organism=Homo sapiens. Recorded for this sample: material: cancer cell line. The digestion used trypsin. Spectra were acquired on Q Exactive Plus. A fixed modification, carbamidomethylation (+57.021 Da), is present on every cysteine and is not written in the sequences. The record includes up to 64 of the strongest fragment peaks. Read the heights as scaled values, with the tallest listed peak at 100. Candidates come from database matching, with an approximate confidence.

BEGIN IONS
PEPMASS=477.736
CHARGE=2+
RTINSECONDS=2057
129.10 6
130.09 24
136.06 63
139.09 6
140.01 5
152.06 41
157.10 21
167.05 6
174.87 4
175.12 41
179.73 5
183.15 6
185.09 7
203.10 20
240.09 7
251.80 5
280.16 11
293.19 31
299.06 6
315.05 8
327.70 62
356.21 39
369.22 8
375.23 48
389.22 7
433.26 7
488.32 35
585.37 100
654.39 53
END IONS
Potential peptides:
#1 TTS(+79.97)PITVR (prob. 0.99)
PTMs: phosphorylation on S3
Chemical formula: C37H68N11O16P
Share of listed intensity explained: 58%
Protein's organism: Homo sapiens
Measured neutral mass: 953.457 Da
Specificity: one end was not made by the enzyme
Order not fixed by the main ion series: T6-V7
Marked peaks: 175.12 = y1 | 185.09 = b2-H2O | 203.10 = b2 | 293.19 = y5(2+) | 327.70 = y6-H3PO4(2+) | 375.23 = y3 | 488.32 = y4 | 585.37 = y5 | 654.39 = y6-H3PO4